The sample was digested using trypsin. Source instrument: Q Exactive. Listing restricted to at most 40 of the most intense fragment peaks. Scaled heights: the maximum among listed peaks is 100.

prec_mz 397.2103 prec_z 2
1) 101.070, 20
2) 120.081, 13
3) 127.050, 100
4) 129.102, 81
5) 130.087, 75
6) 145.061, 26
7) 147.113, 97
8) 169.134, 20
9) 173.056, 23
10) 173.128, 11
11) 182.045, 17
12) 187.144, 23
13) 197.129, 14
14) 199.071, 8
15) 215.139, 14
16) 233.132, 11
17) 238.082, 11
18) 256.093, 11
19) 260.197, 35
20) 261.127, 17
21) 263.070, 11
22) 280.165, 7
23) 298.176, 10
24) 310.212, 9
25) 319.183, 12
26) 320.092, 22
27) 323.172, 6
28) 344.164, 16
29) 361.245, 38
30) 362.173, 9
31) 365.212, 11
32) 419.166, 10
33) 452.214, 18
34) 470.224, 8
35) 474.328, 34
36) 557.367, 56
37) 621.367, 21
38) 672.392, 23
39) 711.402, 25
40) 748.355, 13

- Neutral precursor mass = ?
  A neutral mass of 792.406 Da follows from (m/z − 1.00728) × 2.

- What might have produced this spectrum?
  GDM[Oxidation]LTIK
Reliability: 99%

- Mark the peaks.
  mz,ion
147.113,y_1
129.102,y_1-H2O
130.087,y_1-NH3
557.367,y_5-CH4SO
361.245,y_3
260.197,y_2
474.328,y_4
145.061,a_2
672.392,y_6-CH4SO
173.056,b_2
320.092,b_3
621.367,y_5
344.164,int. M[Oxidation]LT-H2O
256.093,b_3-CH4SO
365.212,parent-CH4SO++
362.173,int. M[Oxidation]LT
470.224,b_5-CH4SO

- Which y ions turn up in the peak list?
  y1, y2, y3, y4 and y5.

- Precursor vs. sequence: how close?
  The calculated value is m/z 397.2098, and the resulting error is +1.1 ppm.

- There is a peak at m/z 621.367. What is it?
  You are looking at y_5 at m/z 621.367, which corresponds to the last 5 residues (MLTIK), charge 1+.

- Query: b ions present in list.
  b2 and b3.